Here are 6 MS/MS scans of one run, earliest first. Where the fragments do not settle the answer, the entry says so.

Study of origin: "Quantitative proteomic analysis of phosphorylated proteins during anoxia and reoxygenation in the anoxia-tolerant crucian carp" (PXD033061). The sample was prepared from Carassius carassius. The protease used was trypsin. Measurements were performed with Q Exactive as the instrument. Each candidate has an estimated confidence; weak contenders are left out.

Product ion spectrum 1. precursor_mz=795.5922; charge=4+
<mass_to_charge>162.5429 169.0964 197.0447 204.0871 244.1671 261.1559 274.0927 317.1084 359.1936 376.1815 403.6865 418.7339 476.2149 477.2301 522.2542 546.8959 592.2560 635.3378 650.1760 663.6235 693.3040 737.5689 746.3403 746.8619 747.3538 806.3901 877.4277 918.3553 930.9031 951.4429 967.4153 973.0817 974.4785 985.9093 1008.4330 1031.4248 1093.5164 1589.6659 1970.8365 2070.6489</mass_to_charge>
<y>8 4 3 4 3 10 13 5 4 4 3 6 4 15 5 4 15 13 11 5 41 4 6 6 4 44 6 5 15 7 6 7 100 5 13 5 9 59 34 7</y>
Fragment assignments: {"y3 +GGK": 261.1559, "y4 +D": 376.1815, "y5 +T": 477.2301, "y6 +D": 592.2560, "y7 +T": 693.3040, "y8 +L": 806.3901, "y9 +A": 877.4277, "y10 +P": 974.4785, "b3 +TKE": 359.1936, "b4 +Y": 522.2542, "b5 +I": 635.3378, "b8 +SND": 951.4429, "b10 +AA": 1093.5164, "y18-H3PO4 2+": 930.9031, "int PA": 169.0964, "int SND": 317.1084}
Proposed peptides:
1. TKEYISNDAAQSDDDEKS(ph)QPALTDTDGGK [0.60]
2. TKEYISNDAAQS(ph)DDDEKSQPALTDTDGGK [0.40]
From protein: WD repeat-containing protein 44 (LOC113076767, A0A6P6N7Q6)

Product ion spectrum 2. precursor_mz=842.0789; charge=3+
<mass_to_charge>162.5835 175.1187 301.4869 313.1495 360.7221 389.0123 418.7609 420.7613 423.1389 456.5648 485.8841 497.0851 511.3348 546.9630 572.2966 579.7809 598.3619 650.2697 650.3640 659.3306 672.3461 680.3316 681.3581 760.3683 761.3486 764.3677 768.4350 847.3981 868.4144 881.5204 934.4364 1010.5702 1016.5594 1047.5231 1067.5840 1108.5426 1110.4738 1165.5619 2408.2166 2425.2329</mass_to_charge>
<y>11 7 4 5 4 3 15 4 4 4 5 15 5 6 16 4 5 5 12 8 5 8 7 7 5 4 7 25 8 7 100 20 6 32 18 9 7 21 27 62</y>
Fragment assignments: {"y1 +R": 175.1187, "y4 +PYH": 572.2966, "y5 +S": 659.3306, "y6 +T": 760.3683, "y7 +S": 847.3981, "y8 +S": 934.4364, "y9 +I": 1047.5231, "y12 2+ +PSQ": 680.3316, "b4": 511.3348, "b5 +S": 598.3619, "b9": 1108.5426, "b10 +G": 1165.5619, "y10-NH3 2+": 579.7809, "y14-H2O 2+": 764.3677, "b7-H3PO4": 768.4350, "b8-H3PO4": 881.5204, "b9-H3PO4": 1010.5702, "b10-H3PO4": 1067.5840, "int PSQ": 313.1495}
Proposed peptides:
1. RLQLSTS(ph)LEGPSQISSTSPYHR [0.60]
2. RLQLST(ph)SLEGPSQISSTSPYHR [0.30]
3. RLQLS(ph)TSLEGPSQISSTSPYHR [0.05]
From protein: Calcium/calmodulin-dependent protein kinase type 1-like (LOC113096995, A0A6P6PAQ0)

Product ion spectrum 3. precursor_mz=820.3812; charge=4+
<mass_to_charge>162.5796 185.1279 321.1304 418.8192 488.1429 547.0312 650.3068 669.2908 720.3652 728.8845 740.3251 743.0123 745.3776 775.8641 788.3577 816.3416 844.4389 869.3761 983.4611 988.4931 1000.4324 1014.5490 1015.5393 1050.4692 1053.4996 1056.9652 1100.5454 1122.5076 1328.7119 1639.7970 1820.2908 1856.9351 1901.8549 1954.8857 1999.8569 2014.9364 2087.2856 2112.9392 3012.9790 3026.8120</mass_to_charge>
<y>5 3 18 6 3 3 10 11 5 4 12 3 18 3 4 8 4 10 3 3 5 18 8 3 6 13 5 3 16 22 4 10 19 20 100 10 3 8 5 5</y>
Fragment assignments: {"y5": 669.2908, "y6 +A": 740.3251, "y7 +E": 869.3761, "y9 +AL": 1053.4996, "b17": 1999.8569, "b17 2+": 1000.4324, "b18 +L": 2112.9392, "b18 2+": 1056.9652, "b11-H3PO4 2+": 650.3068, "b17-H3PO4": 1901.8549, "b18-H3PO4": 2014.9364, "int LA": 185.1279}
Proposed peptides:
1. VTQREHS(ph)NEHVTESVADLLALEAPM(ox)DYK [0.50]
2. VT(ph)QREHSNEHVTESVADLLALEAPM(ox)DYK [0.20]
3. VTQREHSNEHVTES(ph)VADLLALEAPM(ox)DYK [0.15]
4. VTQREHSNEHVT(ph)ESVADLLALEAPM(ox)DYK [0.05]

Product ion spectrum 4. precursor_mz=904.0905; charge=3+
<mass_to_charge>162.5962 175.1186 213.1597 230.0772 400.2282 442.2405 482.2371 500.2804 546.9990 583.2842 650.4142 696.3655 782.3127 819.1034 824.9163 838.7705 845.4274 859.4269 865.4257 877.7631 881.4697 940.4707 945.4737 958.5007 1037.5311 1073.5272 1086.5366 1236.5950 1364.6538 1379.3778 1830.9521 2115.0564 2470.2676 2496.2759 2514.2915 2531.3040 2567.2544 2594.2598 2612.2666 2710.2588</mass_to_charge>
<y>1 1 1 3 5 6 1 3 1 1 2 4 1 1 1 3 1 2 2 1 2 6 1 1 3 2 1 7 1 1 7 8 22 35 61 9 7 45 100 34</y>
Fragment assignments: {"y1 +R": 175.1186, "y3 +PQ": 400.2282, "y7": 782.3127, "b4": 442.2405, "b15 2+": 824.9163, "b16 2+ +L": 881.4697, "b17-H3PO4": 1830.9521}
Proposed peptides:
1. ARVDHGAEIVMEALRLS(ph)GGTS(ph)PQR [0.50]
2. ARVDHGAEIVMEALRLS(ph)GGT(ph)SPQR [0.05]
3. none of these [0.45]

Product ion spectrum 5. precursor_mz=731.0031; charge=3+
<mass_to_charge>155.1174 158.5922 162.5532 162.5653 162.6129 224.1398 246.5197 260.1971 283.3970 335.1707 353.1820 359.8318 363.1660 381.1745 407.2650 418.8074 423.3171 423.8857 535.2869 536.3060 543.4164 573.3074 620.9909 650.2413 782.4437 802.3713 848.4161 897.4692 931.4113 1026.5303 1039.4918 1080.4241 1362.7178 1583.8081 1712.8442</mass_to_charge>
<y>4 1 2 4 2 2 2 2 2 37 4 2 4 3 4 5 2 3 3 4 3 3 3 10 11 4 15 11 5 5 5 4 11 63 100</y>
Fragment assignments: {"y2 +LK": 260.1971, "y3 +F": 407.2650, "y4 +E": 536.3060, "y6 +FV": 782.4437, "y7 +D": 897.4692, "y13": 1583.8081, "y14 +E": 1712.8442, "y14-NH3 2+": 848.4161, "b4-H3PO4": 381.1745}
Proposed peptides:
1. (pyro)-QSS(ph)IETDRVSQDFVEFLK [0.30]
2. (pyro)-QS(ph)SIETDRVSQDFVEFLK [0.30]
3. (pyro)-QSSIETDRVS(ph)QDFVEFLK [0.20]
4. (pyro)-QSSIET(ph)DRVSQDFVEFLK [0.10]
From protein: LOW QUALITY PROTEIN: rab5 GDP/GTP exchange factor-like (LOC113109929, A0A6P6Q7W7)

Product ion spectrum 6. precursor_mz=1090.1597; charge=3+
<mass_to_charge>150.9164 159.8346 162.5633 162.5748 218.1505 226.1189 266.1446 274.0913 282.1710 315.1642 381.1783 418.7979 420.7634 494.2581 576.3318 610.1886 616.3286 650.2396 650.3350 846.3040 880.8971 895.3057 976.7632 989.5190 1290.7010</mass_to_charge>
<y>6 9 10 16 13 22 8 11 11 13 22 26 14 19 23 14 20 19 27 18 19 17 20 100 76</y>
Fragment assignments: {"y2 +AK": 218.1505, "y6": 576.3318, "y10": 989.5190, "b3 +LSN": 315.1642, "int PQ": 226.1189}
Proposed peptides:
1. LSNVS(ph)SSGSINMTDS(ph)PQLSTLADQVSASLAK [0.10]
2. LSNVSS(ph)SGSINMTDS(ph)PQLSTLADQVSASLAK [0.10]
3. LSNVSSS(ph)GSINMTDS(ph)PQLSTLADQVSASLAK [0.10]
4. LSNVSSSGS(ph)INMTDS(ph)PQLSTLADQVSASLAK [0.05]
5. none of these [0.65]